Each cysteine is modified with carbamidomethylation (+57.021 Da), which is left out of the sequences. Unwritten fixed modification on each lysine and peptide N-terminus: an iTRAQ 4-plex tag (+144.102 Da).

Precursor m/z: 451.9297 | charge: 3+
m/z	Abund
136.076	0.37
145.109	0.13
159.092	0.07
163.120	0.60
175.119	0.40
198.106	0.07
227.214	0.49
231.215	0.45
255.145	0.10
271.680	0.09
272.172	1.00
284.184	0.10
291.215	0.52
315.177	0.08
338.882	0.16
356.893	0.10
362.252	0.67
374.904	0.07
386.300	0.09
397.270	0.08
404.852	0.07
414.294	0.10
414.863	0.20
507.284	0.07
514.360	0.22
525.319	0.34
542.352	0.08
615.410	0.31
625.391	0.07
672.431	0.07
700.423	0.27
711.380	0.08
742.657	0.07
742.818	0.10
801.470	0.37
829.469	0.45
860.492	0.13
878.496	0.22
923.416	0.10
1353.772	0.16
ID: RIQTGEYAK
Probability correct: 0.99
Lower-ranked matches: none close
Modified residues: only the fixed ones
Monoisotopic mass: 1352.7656 Da
Intensity explained: 46%
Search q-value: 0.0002
Protein's organism: Neisseria gonorrhoeae
Neutral mass: 1352.767 Da
Order not shown by the fragments: R1-I2
Interpreted peaks: 136.076: imm(Y) | 145.109: intact tag | 271.680: b3^2 | 291.215: y1 | 362.252: y2 | 386.300: a2 | 397.270: b2-NH3 | 414.294: b2 | 514.360: a3 | 525.319: y3 | 542.352: b3 | 625.391: b4-H2O | 672.431: a5 | 700.423: b5 | 711.380: y5 | 801.470: a6 | 829.469: b6 | 1353.772: parent

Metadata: The origin of the sample is Neisseria gonorrhoeae. Conditions of this sample: material: cells; medium: GC agar; time: 20 h growth; extract: whole-cell lysate, tryptic peptides; itraq channels: reference strain ATCC 49226 (114) and three cephalosporin-resistant clinical isolates (115, 116, 117). Proteolysis was carried out with trypsin. MS used: Q Exactive.